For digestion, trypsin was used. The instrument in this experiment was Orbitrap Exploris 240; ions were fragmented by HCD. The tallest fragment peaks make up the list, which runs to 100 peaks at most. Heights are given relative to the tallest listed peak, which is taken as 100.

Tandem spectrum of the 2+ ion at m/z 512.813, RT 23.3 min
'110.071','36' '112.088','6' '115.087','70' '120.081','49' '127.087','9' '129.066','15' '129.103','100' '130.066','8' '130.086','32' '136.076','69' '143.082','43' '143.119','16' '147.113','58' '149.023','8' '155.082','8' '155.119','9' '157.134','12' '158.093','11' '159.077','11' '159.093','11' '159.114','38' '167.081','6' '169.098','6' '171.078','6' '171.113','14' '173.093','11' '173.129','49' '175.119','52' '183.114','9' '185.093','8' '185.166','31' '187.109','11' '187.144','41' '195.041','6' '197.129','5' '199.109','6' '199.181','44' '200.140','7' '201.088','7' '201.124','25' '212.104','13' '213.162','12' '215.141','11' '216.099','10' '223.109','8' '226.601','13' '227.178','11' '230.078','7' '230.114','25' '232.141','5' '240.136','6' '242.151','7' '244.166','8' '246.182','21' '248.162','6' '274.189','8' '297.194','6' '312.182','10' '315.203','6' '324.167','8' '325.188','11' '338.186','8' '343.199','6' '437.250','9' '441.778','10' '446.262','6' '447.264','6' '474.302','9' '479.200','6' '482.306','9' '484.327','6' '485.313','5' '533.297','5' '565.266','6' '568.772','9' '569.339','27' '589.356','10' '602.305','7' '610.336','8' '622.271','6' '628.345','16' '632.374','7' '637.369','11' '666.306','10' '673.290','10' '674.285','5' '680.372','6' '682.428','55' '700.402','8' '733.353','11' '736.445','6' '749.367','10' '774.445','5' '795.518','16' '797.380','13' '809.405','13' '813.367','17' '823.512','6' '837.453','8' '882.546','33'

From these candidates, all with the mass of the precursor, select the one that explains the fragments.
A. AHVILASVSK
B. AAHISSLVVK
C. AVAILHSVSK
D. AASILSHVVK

D. Matched b and y ions stand at 1 for A, 6 for B, 3 for C and 12 for D.

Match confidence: confident, 99%
What each peak is:
- 147.113: y1
- 246.182: y2
- 482.306: y4
- 569.339: y5
- 682.428: y6
- 795.518: y7
- 882.546: y8
- 441.778: y8++
- 143.082: b2
- 230.114: b3
- 343.199: b4
- 680.372: b7
- 129.103: y1-H2O
- 130.086: y1-NH3
- 212.104: b3-H2O
- 325.188: b4-H2O
- 115.087: a2
- 315.203: a4
- 324.167: int(SHV)
- 338.186: int(LSH)
- 437.250: int(LSHV)
- 110.071: imm H